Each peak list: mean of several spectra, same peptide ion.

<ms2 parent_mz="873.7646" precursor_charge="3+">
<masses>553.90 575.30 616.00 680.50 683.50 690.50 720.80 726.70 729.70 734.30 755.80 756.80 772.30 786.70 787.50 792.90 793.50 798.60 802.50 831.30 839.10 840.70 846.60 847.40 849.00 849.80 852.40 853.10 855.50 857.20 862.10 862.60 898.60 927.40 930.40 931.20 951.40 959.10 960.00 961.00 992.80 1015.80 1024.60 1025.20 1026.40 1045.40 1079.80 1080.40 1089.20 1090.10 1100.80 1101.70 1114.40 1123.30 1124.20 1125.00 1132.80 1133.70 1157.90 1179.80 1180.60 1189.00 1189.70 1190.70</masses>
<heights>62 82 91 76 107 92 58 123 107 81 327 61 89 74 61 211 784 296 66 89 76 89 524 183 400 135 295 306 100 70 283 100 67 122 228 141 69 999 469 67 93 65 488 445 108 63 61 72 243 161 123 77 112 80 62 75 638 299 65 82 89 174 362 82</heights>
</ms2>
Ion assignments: 575.30 y5, 616.00 y12^2, 680.50 y13^2, 683.50 y19^3, 690.50 y6, 726.70 y20^3, 755.80 y21^3, 798.60 y15^2, 849.00 y16^2, 930.40 y17^2, 959.10 y18^2, 1024.60 y19^2 or b9, 1045.40 y10, 1089.20 y20^2, 1132.80 y21^2, 1189.00 y22^2 or b22^2
Leading candidate: EILSEMGYTHVENAGGLKDIAM[+15.9949]PK (near certain, 98%)
Modified residues: oxidation on M22
Calculated monoisotopic mass: 2618.2720 Da
Matched intensity: 38%
Bond coverage: 12 of 23
Stretches of unproven order: E1-L3, H10-V11, N13-A14, G15-K18, I20-K24

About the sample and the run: The sample originates from Escherichia coli. The experiment used CID for fragmentation. Fragment m/z values are accurate only to about 0.5.